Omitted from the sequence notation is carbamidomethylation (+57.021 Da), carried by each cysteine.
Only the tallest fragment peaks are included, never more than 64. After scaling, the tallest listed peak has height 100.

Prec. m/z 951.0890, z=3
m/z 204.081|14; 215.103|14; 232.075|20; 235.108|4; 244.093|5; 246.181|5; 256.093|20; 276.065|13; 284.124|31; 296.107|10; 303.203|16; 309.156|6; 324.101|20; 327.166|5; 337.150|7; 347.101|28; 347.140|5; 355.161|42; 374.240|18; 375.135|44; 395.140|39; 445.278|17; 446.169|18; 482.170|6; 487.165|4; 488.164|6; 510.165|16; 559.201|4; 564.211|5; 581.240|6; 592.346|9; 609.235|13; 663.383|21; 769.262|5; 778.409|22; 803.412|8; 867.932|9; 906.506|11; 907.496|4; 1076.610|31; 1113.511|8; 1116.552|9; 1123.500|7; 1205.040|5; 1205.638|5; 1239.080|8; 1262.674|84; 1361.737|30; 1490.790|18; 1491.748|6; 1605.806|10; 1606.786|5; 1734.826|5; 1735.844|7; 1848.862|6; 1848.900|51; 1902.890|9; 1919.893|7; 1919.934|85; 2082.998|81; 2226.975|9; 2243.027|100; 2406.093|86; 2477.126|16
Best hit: VDCAYCYANEDEVGEGLKDAFAAGVK
Confidence: 0.99
Molecular formula: C122H183N31O44S2
Calculated mass: 2850.2477 Da
Backbone bonds with an ion: 21 of 25
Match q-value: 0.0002
Protein: NADP-dependent oxidoreductase domain-containing protein (BJF96_g9469, A0A2J8DSQ4)
Protein positions: 44-69
Precursor neutral mass: 2850.245 Da
Cleavage: one end was not made by the enzyme
Order not shown by the fragments: V1-D2, G14-E15, G16-L17, V25-K26
Peaks accounted for: 204.081 is internal CA-CO, 215.103 is b2, 232.075 is internal CA, 235.108 is internal AY, 244.093 is internal NE, 246.181 is y2, 276.065 is internal DC, 296.107 is internal YC-CO, 303.203 is y3, 324.101 is internal YC, 347.101 is internal DCA, 347.140 is a3, 374.240 is y4, 375.135 is b3, 395.140 is internal CAY, 445.278 is y5, 446.169 is b4, 487.165 is internal YCY, 488.164 is internal NEDE, 510.165 is internal DCAY, 581.240 is a5, 592.346 is y6, 609.235 is b5, 663.383 is y7, 769.262 is b6, 778.409 is y8, 803.412 is y16(2+), 867.932 is y17(2+), 906.506 is y9, 1076.610 is y11, 1113.511 is y21-NH3(2+), 1239.080 is y23(2+), 1262.674 is y13, 1361.737 is y14, 1490.790 is y15, 1605.806 is y16, 1848.900 is y18, 1919.934 is y19, 2082.998 is y20, 2243.027 is y21, 2406.093 is y22, 2477.126 is y23

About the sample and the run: The sample under study is from Verticillium dahliae JR2. Recorded for this sample: strain: JR2; material: mycelium; medium: simulated xylem medium; time: 2 days; extract: GFP pull-down eluate. The proteins had been digested by trypsin. The mass spectrometer used for acquisition was Q Exactive HF. These are deconvoluted peaks, so an ion of higher charge, the precursor included, can appear at its 1+ m/z.